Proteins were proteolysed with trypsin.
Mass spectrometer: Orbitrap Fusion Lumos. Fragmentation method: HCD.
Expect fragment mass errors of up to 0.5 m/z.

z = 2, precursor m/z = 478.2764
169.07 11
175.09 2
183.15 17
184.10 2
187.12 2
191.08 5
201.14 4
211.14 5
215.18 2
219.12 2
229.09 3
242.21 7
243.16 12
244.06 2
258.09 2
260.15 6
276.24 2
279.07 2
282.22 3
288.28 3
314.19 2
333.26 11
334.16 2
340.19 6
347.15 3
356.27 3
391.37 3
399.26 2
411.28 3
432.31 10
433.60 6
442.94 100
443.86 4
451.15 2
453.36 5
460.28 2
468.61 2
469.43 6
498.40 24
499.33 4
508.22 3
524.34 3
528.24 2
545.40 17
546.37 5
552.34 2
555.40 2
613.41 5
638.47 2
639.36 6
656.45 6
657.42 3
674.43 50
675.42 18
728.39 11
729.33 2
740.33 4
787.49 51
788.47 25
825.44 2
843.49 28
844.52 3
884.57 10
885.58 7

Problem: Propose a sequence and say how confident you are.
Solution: APIELVGEK
Probability correct: 99%

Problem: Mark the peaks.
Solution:
276.24	y2
333.26	y3
432.31	y4
545.40	y5
674.43	y6
787.49	y7
884.57	y8
442.94	y8++
169.07	b2
282.22	b3
411.28	b4
524.34	b5
656.45	y6-H2O
546.37	y5 M+1
675.42	y6 M+1
788.47	y7 M+1
885.58	y8 M+1

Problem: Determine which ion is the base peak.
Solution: The peak at m/z 442.94 is assigned to y8++, which represents the last 8 residues (PIELVGEK), charge 2+.